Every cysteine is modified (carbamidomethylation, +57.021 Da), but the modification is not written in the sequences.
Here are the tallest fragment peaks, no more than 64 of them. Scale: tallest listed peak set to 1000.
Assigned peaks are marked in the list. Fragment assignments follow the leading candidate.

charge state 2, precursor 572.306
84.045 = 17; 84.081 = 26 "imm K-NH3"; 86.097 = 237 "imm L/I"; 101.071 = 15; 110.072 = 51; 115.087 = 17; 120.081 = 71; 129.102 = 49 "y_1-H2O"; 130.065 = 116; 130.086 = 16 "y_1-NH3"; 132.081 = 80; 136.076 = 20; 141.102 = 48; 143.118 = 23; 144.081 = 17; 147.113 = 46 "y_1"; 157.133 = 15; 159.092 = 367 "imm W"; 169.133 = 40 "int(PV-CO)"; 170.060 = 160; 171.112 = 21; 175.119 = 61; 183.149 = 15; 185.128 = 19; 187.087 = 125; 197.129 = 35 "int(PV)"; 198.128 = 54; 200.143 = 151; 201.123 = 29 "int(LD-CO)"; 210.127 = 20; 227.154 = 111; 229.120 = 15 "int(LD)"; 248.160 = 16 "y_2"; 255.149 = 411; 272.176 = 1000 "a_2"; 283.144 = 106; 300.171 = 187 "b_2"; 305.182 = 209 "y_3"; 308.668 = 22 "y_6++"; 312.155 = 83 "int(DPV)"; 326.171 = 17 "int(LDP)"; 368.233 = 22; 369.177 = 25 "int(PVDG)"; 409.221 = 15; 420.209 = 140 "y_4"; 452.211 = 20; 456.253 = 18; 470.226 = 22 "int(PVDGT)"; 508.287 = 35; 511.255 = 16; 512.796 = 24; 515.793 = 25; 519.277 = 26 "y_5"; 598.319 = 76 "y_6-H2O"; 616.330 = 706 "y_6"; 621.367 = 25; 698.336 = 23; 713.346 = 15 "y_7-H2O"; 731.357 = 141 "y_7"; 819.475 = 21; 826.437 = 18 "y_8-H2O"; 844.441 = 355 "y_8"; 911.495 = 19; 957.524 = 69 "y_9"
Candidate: WILDPVDGTK
Probability: 0.99
Modified residues: none
Bonds covered: 9 of 9
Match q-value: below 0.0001
From protein: Histidinol-phosphatase (FRAAL6017, Q0RD32)
Location: 92-101
Species: Frankia alni
Precursor neutral mass: 1142.597 Da

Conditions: The sample comes from Frankia alni ACN14a. Digestion enzyme: trypsin. Tandem mass spectra were obtained on Q Exactive.